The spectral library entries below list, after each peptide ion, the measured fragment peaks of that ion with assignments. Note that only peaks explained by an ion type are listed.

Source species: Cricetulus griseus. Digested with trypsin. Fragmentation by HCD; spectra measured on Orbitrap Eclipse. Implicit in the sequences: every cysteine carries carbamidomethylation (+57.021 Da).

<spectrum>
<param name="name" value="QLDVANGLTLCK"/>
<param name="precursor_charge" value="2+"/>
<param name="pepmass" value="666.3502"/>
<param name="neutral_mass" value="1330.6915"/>
<peak_mz>147.11 214.15 242.15 272.16 307.14 339.17 340.15 357.18 420.23 509.27 521.28 657.34 691.39 805.42 876.46 1090.55</peak_mz>
<ab>329 536 302 204 605 273 387 300 294 232 371 999 388 591 888 637</ab>
<ion>"y1" "a2" "b2" "int GLT" "y2" "b3-H2O" "b3-NH3" "b3" "y3" "b5-H2O" "y4" "precursor-H2O++" "y6" "y7" "y8" "y10"</ion>
</spectrum>
ID confidence: near certain

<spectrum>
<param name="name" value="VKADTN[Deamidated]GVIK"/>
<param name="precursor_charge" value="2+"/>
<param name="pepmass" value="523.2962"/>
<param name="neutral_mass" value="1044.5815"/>
<peak_mz>129.10 130.09 147.11 228.17 260.20 386.24 414.23 416.29 464.76 465.25 473.76 632.36 687.33 747.38 786.40 787.41 800.42 818.42 899.48 946.52</peak_mz>
<ab>999 54 157 99 66 45 28 46 26 46 359 110 32 108 36 37 44 594 28 48</ab>
<ion>"y1-H2O" "y1-NH3" "y1" "b2" "y2" "a4" "b4" "y4" "y9-H2O++" "y9-NH3++" "y9++" "y6" "b7" "y7" "b8" "b8 isotope" "y8-H2O" "y8" "b9" "y9"</ion>
</spectrum>
ID confidence: very likely

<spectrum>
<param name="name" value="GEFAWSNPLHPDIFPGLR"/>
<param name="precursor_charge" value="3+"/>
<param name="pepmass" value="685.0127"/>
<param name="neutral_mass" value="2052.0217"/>
<peak_mz>159.08 159.09 175.12 187.07 201.12 229.12 334.14 526.29 631.36 688.37 702.43 731.89 824.93 860.45 914.51 1051.57</peak_mz>
<ab>157 215 202 226 174 204 309 210 252 123 146 213 470 183 999 147</ab>
<ion>"a2" "immonium W" "y1" "b2" "int DI-CO" "int DI" "b3" "y9++" "y11++" "y12++" "y6" "y13++" "y14++" "y15++" "y8" "y9"</ion>
</spectrum>
ID confidence: near certain